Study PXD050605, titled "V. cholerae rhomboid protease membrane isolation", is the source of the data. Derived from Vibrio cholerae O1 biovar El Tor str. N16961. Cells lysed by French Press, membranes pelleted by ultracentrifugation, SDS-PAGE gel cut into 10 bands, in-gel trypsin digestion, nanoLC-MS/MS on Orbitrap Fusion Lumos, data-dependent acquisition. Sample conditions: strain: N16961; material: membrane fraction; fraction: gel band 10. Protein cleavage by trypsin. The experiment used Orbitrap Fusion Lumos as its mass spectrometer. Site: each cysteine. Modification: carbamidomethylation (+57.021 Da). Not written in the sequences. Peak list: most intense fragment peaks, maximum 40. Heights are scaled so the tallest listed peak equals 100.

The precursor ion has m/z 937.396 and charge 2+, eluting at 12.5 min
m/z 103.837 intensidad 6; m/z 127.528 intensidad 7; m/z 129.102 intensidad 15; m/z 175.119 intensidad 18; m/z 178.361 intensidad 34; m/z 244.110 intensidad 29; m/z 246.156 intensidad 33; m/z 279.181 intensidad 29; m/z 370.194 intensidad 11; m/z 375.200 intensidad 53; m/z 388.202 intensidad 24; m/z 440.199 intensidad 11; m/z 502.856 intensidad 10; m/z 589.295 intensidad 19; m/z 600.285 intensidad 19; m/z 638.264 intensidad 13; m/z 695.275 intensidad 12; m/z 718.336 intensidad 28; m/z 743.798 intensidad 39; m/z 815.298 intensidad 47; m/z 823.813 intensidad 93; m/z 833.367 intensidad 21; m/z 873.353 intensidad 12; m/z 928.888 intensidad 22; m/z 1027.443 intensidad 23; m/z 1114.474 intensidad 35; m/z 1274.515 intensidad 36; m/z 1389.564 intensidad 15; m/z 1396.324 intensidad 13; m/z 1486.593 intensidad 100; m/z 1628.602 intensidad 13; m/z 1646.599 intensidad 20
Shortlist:
- KVCPDCSGHDEVDEAR (confidence 0.99)
PTMs: only the fixed ones
Elemental formula: C73H116N24O30S2
Bonds covered: 13 of 15
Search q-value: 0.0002
From protein: MSHA biogenesis protein MshE (VC_0405, Q9KUV7)
Residues: 454-469
Residues the ladder does not order: G8-H9, V12-D13
Fragment annotation: y1 at 175.12, y2 at 246.16, b3-H2O at 370.19, y3 at 375.20, b3 at 388.20, y5 at 589.30, b5 at 600.29, y12^2 at 695.28, y6 at 718.34, y13^2 at 743.80, y14-NH3^2 at 815.30, y14^2 at 823.81, y7 at 833.37, y15^2 at 873.35, p-NH3^2 at 928.89, y9 at 1027.44, y10 at 1114.47, y11 at 1274.52, y13 at 1486.59, y14 at 1646.60